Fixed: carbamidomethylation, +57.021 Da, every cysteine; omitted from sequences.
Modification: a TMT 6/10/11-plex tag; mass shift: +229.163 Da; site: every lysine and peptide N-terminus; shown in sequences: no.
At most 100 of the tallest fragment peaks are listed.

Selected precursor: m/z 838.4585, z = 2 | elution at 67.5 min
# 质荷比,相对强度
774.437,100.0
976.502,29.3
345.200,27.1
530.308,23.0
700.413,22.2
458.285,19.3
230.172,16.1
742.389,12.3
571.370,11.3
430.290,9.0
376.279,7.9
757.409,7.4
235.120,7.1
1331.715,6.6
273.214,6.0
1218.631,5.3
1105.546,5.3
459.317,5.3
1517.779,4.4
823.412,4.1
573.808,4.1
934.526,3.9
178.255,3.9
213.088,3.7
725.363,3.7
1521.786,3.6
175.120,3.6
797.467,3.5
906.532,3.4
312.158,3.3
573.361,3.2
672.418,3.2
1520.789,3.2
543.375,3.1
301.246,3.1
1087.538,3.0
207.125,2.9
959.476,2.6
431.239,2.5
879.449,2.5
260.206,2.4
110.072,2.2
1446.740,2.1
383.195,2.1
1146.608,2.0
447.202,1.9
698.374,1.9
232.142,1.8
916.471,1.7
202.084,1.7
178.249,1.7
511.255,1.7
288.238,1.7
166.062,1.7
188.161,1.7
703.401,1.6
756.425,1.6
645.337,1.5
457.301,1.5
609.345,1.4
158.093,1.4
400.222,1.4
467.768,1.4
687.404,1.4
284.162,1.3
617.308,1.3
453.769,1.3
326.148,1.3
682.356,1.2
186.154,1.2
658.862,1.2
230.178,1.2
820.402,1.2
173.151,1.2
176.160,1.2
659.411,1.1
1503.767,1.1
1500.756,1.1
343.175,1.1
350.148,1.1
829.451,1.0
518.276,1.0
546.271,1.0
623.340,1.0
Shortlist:
- DIIEPHPDVAQGR (confidence 99%)
Formula: C70[13C]4H119N20[15N]O23 | Precursor error: +7.9 ppm | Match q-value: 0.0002
Peaks accounted for: 976.502 y9, 345.200 b1, 530.308 y5, 700.413 b4, 458.285 b2, 230.172 cleaved tag, 742.389 y7, 571.370 b3, 430.290 a2, 235.120 int PH, 1331.715 y12, 1218.631 y11, 1105.546 y10, 573.808 b8²⁺, 934.526 b6, 213.088 int PD, 725.363 y7-NH3, 175.120 y1, 797.467 b5, 906.532 a6, 312.158 int PDV, 672.418 a4, 543.375 a3, 1087.538 y10-H2O, 207.125 int PH-CO, 959.476 y9-NH3, 431.239 y4, 879.449 y8, 110.072 imm. H, 383.195 int PDVA, 1146.608 b8, 447.202 int PHPD, 232.142 y2, 511.255 int PDVAQ, 645.337 y6, 158.093 y1-NH3, 467.768 b6²⁺, 617.308 int PHPDVA, 658.862 b10²⁺, 343.175 y3-NH3, 350.148 int HPD, 829.451 p-H2O²⁺, 546.271 int PHPDV, 623.340 b9²⁺

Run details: The sample derives from Desulfitobacterium hafniense DCB-2. The sample: strain: DCB-2; material: cells; extract: OFF-Gel peptide fraction; fraction: 02. Protease for the digest: trypsin. The measurements used Orbitrap Fusion Lumos as the mass spectrometer and HCD for fragmentation.